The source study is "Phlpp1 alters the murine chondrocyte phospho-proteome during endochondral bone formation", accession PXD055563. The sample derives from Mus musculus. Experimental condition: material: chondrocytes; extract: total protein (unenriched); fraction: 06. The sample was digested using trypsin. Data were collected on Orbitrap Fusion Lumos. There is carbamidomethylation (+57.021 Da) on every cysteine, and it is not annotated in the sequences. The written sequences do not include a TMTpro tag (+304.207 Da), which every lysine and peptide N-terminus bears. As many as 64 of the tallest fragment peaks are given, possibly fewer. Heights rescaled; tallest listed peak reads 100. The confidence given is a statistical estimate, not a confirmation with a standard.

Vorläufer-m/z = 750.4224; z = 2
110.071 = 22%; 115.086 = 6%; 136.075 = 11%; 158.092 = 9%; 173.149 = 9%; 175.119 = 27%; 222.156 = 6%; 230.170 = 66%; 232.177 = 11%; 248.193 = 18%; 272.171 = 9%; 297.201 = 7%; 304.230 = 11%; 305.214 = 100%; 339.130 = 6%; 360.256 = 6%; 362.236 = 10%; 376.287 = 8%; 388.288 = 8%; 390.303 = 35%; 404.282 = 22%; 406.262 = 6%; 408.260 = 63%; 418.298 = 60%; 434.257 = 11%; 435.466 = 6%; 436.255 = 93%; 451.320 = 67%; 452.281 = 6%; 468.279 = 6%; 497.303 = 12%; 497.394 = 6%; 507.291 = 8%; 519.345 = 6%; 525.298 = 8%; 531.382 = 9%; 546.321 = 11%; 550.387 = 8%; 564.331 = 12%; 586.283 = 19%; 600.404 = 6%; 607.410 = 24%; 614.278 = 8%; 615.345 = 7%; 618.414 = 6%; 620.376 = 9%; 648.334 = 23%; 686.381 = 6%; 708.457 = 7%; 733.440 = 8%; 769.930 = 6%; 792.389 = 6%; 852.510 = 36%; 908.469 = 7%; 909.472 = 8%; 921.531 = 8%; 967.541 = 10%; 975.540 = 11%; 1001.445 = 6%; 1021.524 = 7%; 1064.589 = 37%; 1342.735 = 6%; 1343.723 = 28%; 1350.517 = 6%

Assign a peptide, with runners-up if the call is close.
1) MPN(+0.98)GSTGVK (confident)

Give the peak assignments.
305.214,tag ion
408.260,a1+
436.255,b1+
451.320,y1+
550.387,y2+
607.410,y3+
648.334,b3+
708.457,y4+
792.389,b5+
852.510,y6+
967.541,y7+
1064.589,y8+

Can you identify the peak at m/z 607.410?
The ion y3+ gives the peak at m/z 607.410; it corresponds to the last 3 residues (GVK), charge 1+.

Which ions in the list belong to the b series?
b1, b3 and b5.

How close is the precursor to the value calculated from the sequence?
m/z (calc) = 750.4228; error = -0.5 ppm.

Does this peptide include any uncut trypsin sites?
It has none.